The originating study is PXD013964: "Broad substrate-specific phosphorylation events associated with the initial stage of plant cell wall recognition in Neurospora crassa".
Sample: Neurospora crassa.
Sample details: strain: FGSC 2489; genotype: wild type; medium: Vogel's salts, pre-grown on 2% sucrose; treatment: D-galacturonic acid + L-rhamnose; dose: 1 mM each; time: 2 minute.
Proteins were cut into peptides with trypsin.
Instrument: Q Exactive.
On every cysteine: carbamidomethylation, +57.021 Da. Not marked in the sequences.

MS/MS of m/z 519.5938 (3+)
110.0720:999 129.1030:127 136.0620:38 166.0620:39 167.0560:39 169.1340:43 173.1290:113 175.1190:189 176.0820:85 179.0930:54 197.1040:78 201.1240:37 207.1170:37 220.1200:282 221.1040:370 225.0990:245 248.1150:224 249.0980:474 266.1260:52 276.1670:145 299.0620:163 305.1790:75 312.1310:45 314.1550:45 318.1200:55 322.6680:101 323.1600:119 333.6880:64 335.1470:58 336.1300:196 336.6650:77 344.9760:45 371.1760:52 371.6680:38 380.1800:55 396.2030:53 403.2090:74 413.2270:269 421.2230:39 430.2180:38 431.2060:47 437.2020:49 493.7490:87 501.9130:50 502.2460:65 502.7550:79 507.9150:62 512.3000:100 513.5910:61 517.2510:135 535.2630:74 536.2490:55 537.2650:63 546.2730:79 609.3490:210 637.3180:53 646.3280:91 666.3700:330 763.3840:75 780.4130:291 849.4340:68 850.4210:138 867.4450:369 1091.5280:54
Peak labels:
* 175.1190 = y1
* 276.1670 = y2
* 413.2270 = y3
* 207.1170 = y3^2+
* 512.3000 = y4
* 609.3490 = y5
* 305.1790 = y5^2+
* 666.3700 = y6
* 333.6880 = y6^2+
* 780.4130 = y7
* 867.4450 = y8
* 502.7550 = y9^2+
* 1091.5280 = y10
* 546.2730 = y10^2+
* 646.3280 = y12^2+
* 266.1260 = b2
* 396.2030 = y3-17
* 763.3840 = y7-17
* 849.4340 = y8-18
* 850.4210 = y8-17
* 493.7490 = y9-18^2+
* 537.2650 = y10-18^2+
* 637.3180 = y12-18^2+
* 248.1150 = b2-18
* 249.0980 = b2-17
* 335.1470 = b3-18
* 336.1300 = b3-17
* 535.2630 = b5-18
* 536.2490 = b5-17
* 336.6650 = b6-18^2+
* 380.1800 = b7-18^2+
* 437.2020 = b8-18^2+
* 513.5910 = parent-18^3+
* 173.1290 = int SI-28
* 197.1040 = int HS-28
* 201.1240 = int SI
* 225.0990 = int HS
* 312.1310 = int SHS
* 110.0720 = immonium H
ID: QHSISHSNGPVHTR
P(correct): 0.99
Formula: C64H101N25O21
Precursor error: -0.5 ppm
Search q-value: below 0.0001
Species: Neurospora crassa
Measured neutral mass: 1555.760 Da